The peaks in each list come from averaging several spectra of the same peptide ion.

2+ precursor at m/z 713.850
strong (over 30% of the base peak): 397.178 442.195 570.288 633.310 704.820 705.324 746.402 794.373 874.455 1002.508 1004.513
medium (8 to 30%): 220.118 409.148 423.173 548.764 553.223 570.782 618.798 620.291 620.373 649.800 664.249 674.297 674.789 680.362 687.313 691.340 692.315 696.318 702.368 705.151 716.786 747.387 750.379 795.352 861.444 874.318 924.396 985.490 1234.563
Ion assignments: 633.310 -> y5 | 746.402 -> y6 +I | 874.455 -> y7 +Q | 1002.508 -> y8 +Q | 570.288 -> y9++ +H | 553.223 -> b5 | 794.373 -> b7 +QI | 985.490 -> y8-NH3 | 618.798 -> y10-H2O++ | 664.249 -> b6-NH3 | 1234.563 -> b11-H2O | 705.324 -> p-NH3++ | 570.782 -> y9++ iso1
Match: ATDHQQIEESLR
Estimated probability: 0.90
Alternatives: none close
Modified residues: none
Chemical formula: C58H95N19O23
Theoretical neutral mass: 1425.6848 Da
Share of listed intensity explained: 46%
Order not shown by the fragments: A1-D3, E8-R12

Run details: Derived from Zea mays. Acquired with CID fragmentation.